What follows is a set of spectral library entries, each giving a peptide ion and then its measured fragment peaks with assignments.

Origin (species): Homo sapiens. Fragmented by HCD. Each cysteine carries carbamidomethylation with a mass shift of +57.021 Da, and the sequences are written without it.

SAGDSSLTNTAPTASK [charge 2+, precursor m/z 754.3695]
	129.103	0.05 y1-H2O
	131.082	0.25 a2
	147.114	0.05 y1
	159.077	0.21 b2
	173.057	0.04 GD internal
	181.099	0.06
	216.099	0.07 b3
	216.135	0.04 y2-H2O
	234.147	0.14 y2
	242.079	0.06 GDS-H2O internal
	244.094	0.04 AGD internal
	252.136	0.05 TAP-H2O internal
	260.091	0.05 GDS internal
	270.147	0.07 TAP internal
	294.953	0.04
	305.185	0.08 y3
	329.111	0.04
	331.128	0.07 b4
	339.169	0.04
	355.125	0.04
	357.179	0.07 PTAS internal
	398.208	0.04
	400.151	0.05 b5-H2O
	406.229	0.05 y4
	434.131	0.06
	452.141	0.04
	485.276	0.21 y5-H2O
	487.176	0.04 b6-H2O
	490.869	0.04
	503.286	1.00 y5
	525.257	0.04
	574.316	0.26
	628.436	0.04
	675.372	0.20 y7
	758.338	0.04
	789.417	0.21 y8
	890.469	0.45 y9
	1003.545	0.15 y10
	1090.568	0.07
	1091.582	0.08
P(correct): 99%